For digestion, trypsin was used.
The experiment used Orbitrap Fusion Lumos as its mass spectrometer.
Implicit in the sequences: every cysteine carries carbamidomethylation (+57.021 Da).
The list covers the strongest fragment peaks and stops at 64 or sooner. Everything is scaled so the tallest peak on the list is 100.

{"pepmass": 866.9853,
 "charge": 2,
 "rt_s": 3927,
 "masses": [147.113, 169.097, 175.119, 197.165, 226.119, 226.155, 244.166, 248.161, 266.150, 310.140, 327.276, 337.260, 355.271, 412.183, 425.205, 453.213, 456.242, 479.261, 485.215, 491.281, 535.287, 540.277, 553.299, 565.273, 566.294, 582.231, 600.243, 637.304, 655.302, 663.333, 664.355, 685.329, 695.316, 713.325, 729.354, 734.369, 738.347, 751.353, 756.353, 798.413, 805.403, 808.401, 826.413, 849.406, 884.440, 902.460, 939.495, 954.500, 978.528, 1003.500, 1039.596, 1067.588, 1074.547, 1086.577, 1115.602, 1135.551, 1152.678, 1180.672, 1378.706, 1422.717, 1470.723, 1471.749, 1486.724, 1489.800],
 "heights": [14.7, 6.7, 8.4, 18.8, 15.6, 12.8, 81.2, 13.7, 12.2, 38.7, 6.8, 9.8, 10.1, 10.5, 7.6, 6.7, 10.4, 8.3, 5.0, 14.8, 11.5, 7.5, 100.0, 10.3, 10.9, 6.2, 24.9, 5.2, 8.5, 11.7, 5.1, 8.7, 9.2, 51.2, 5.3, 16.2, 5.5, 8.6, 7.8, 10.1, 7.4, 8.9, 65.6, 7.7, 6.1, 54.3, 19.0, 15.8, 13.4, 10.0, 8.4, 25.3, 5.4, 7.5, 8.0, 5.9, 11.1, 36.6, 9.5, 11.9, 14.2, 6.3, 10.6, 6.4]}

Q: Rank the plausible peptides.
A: KILPYSHDLIPPDPK, confident

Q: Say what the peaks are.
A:
| m/z | ion |
|---|---|
| 147.113 | y1 |
| 226.155 | y2-18 |
| 244.166 | y2 |
| 310.140 | int PPD |
| 327.276 | a3 |
| 337.260 | b3-18 |
| 355.271 | b3 |
| 453.213 | int SHDL |
| 456.242 | y4 |
| 479.261 | int HDLI |
| 485.215 | int PYSH |
| 535.287 | y5-18 |
| 553.299 | y5 |
| 600.243 | int PYSHD |
| 713.325 | int PYSHDL |
| 954.500 | b8 |
| 1039.596 | a9 |
| 1067.588 | b9 |
| 1152.678 | a10 |
| 1180.672 | b10 |
| 1378.706 | y12 |
| 1489.800 | b13 |
Probably co-isolated: ASLGPQLGAQGM(+15.99)PPAMATPAAGDKDTK (3+), giving y2 248.161, y4 491.281, y6 663.333, y7 734.369, y8 805.403, y9 902.460, y10 1003.500, y11 1074.547, y15 1470.723